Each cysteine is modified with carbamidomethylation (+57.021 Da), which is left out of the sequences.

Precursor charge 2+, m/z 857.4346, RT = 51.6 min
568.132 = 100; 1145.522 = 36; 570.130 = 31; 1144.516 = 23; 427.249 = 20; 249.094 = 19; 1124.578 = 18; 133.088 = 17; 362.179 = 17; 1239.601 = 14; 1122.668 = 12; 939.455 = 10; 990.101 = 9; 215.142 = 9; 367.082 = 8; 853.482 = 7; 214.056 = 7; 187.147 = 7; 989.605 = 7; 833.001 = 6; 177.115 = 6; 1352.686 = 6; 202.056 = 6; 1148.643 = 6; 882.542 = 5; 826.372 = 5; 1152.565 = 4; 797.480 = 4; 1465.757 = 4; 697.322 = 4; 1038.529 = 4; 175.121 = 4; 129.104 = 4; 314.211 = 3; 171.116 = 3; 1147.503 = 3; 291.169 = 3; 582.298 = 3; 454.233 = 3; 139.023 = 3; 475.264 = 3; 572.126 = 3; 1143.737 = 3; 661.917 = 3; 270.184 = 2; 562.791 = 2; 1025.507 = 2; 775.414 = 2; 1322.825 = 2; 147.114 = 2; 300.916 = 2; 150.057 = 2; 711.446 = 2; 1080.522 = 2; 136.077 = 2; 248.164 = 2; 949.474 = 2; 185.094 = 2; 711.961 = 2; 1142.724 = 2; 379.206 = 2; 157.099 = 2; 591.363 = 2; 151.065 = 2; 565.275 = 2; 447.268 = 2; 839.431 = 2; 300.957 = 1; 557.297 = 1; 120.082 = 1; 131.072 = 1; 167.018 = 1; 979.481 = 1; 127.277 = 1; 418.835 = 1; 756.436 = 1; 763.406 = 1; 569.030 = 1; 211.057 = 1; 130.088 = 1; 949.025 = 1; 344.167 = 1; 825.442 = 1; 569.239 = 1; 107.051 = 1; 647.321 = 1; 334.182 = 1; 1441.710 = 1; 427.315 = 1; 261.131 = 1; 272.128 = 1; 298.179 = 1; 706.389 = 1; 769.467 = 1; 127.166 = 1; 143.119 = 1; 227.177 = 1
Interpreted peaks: y1+ (147.114), y3+ (291.169), y4+ (454.233), y5+ (582.298), y6+ (697.322), y7+ (826.372), y8+ (939.455), y9+ (1038.529), y10+ (1152.565), y11+ (1239.601), y12+ (1352.686), y13+ (1465.757), b2+ (249.094), b3+ (362.179), b4+ (475.264), b7+ (775.414), y1-H2O+ (129.104), y1-NH3+ (130.088), y5-NH3+ (565.275), b2-CH4SO+ (185.094), b3-CH4SO+ (298.179), b3-H2O+ (344.167), a3+ (334.182), a4+ (447.268), imm Y (136.077)
Best match: TM(ox)LLSNVLEDQYGSK (prob. 0.99)
PTMs: oxidation on M2 | Theoretical neutral mass: 1712.8291 Da | Error: +14.9 ppm | Matched intensity: 21% | Backbone bonds with an ion: 12 of 14 | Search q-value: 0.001 | Neutral mass: 1712.855 Da | Order taken from the database: T1-M2, G13-S14

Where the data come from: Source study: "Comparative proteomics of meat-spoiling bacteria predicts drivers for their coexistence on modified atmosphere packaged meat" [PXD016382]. The sample: material: bacterial cells; medium: meat simulation medium; time: exponential growth phase. Protease used: trypsin. Spectra were acquired by HCD fragmentation; the instrument was Q Exactive HF-X.